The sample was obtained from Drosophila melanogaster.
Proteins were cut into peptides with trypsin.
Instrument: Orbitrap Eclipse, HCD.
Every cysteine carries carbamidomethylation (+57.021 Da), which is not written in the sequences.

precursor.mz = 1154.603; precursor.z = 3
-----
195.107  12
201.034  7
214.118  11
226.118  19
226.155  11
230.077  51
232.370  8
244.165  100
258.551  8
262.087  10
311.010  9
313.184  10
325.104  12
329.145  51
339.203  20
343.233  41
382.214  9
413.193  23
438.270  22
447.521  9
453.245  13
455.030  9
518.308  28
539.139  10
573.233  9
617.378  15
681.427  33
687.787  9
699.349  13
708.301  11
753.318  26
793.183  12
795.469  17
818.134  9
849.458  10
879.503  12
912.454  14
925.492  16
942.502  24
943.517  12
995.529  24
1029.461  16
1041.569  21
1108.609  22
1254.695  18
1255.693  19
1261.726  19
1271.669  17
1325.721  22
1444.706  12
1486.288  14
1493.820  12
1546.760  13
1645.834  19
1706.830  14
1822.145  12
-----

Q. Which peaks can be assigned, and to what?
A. int. NV 214.118 | int. PQ 226.118 | y2-H2O 226.155 | b2 230.077 | y2 244.165 | int. M(ox)N 262.087 | int. VNV 313.184 | b3 329.145 | int. PQI 339.203 | y3 343.233 | int. PQIV 438.270 | int. NPQI 453.245 | int. PLHGL 518.308 | b5-NH3 573.233 | int. PLHGLV 617.378 | y6 681.427 | b6 753.318 | y7 795.469 | y8 942.502 | b8 1029.461 | y9 1041.569 | y11 1254.695 | y11 iso1 1255.693 | y12-CH4SO 1261.726 | y12 1325.721 | b13 1546.760 | b14 1645.834

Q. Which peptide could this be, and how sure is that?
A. DNVFNYYIPLHGLVSYGALAVNVM(ox)NPQIVPK 99%

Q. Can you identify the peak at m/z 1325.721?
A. The signal at m/z 1325.721 is annotated y12: the last 12 residues (AVNVMNPQIVPK), charge 1+.

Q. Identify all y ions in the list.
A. y2, y3, y6, y7, y8, y9, y11 and y12.

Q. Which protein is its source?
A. GEO09659p1 (Dmel\CG13220, Q6NP72), residues 24 to 54.